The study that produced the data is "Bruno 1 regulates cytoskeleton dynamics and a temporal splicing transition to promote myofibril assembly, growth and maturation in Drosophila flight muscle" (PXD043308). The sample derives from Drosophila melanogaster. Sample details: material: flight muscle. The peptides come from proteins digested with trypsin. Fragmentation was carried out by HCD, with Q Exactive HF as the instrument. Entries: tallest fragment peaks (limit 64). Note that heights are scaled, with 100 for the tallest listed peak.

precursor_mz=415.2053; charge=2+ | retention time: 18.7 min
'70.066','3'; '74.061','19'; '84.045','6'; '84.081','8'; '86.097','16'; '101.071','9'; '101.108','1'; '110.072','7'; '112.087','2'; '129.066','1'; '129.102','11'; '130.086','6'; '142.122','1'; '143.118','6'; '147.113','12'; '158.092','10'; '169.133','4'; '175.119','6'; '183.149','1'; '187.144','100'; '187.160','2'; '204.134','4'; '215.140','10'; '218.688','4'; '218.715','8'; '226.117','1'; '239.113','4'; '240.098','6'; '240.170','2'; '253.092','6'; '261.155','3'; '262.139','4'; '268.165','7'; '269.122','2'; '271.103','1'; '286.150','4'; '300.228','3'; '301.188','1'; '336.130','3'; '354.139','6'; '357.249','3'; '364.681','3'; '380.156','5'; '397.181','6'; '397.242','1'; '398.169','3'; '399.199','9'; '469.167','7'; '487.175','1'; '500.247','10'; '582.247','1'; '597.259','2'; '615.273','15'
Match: TLDTHDK
Est. probability: 99%
Close rivals: -
Formula: C34H56N10O14; Monoisotopic mass: 828.3977 Da; Backbone bonds with an ion: 6 of 6; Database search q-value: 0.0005; From protein: GH05406p (mRpS30, Q9VXP3); Organism: Drosophila melanogaster; Observed mass: 828.396 Da; Order not shown by the fragments: none
Ions assigned: 74.061 -> a(1) | 84.081 -> Imm-K-NH3 | 86.097 -> Imm-L/I | 101.108 -> Imm-K | 110.072 -> Imm-H | 129.102 -> y(1)-H2O | 130.086 -> y(1)-NH3 | 147.113 -> y(1) | 187.144 -> a(2) | 215.140 -> b(2) | 239.113 -> int. TH | 253.092 -> int. HD | 262.139 -> y(2) | 336.130 -> int. DTH-H2O | 354.139 -> int. DTH | 364.681 -> y(6)²⁺ | 399.199 -> y(3) | 469.167 -> int. DTHD | 500.247 -> y(4) | 597.259 -> y(5)-H2O | 615.273 -> y(5)